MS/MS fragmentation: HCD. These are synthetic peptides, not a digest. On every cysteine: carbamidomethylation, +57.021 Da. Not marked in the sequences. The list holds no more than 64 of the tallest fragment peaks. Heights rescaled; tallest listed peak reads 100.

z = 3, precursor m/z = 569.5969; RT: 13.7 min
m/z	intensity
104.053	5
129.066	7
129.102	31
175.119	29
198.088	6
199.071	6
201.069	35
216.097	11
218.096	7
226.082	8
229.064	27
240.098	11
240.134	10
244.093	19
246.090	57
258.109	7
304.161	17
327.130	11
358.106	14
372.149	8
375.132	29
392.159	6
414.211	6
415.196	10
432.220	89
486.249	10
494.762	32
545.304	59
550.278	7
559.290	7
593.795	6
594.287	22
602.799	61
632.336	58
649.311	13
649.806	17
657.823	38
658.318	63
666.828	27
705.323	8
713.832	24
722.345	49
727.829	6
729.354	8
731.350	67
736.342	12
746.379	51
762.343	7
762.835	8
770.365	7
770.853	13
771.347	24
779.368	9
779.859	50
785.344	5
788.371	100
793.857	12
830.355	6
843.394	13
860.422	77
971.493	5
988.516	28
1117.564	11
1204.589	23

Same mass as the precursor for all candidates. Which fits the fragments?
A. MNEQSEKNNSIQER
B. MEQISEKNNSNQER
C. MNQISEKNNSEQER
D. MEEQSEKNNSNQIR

A - MNEQSEKNNSIQER. Per candidate, the matched b and y ions number 17 for A, 4 for B, 7 for C and 2 for D.

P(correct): 0.99
Peaks accounted for:
175.119  y1
304.161  y2
432.220  y3
545.304  y4
632.336  y5
746.379  y6
860.422  y7
988.516  y8
494.762  y8++
1117.564  y9
1204.589  y10
602.799  y10++
666.828  y11++
731.350  y12++
788.371  y13++
246.090  b2
375.132  b3
414.211  y3-H2O
415.196  y3-NH3
729.354  y6-NH3
843.394  y7-NH3
971.493  y8-NH3
486.249  y8-NH3++
550.278  y9-H2O++
593.795  y10-H2O++
594.287  y10-NH3++
657.823  y11-H2O++
658.318  y11-NH3++
722.345  y12-H2O++
779.368  y13-H2O++
779.859  y13-NH3++
229.064  b2-NH3
358.106  b3-NH3
218.096  a2
198.088  int QS-H2O
216.097  int QS
226.082  int NE-H2O
240.098  int EQ-H2O
244.093  int NE
258.109  int EQ
372.149  int NEQ
104.053  immonium M